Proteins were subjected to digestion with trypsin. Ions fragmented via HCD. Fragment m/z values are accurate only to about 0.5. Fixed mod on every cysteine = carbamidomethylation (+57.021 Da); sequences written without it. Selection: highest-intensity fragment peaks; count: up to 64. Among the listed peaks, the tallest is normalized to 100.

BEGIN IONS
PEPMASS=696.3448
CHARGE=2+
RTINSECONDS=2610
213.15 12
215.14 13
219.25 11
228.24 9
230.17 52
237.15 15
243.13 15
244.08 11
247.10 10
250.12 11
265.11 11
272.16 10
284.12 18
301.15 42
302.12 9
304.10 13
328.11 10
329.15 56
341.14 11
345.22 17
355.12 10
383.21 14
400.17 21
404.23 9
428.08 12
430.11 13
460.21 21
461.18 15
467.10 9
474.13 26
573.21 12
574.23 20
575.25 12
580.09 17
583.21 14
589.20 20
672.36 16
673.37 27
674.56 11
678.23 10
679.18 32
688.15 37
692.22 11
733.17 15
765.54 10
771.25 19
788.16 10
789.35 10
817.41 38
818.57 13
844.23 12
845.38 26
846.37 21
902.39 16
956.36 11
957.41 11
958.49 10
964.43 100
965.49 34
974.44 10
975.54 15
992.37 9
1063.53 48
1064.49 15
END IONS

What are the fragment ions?
345.22 y3 | 589.20 y5 | 817.41 y7 | 964.43 y8 | 1063.53 y9 | 230.17 b3 | 329.15 b4 | 428.08 b5 | 301.15 a4 | 400.17 a5 | 818.57 y7 13C | 965.49 y8 13C | 1064.49 y9 13C

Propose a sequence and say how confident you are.
GGDVVFEVDEGLR (prob. 99%)

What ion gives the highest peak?
Assignment for m/z 964.43: y8, i.e. the last 8 residues (FEVDEGLR), charge 1+.

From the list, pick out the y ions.
y3, y5, y7, y8 and y9.

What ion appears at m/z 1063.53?
The peak at m/z 1063.53 belongs to y9, i.e. the last 9 residues (VFEVDEGLR), charge 1+.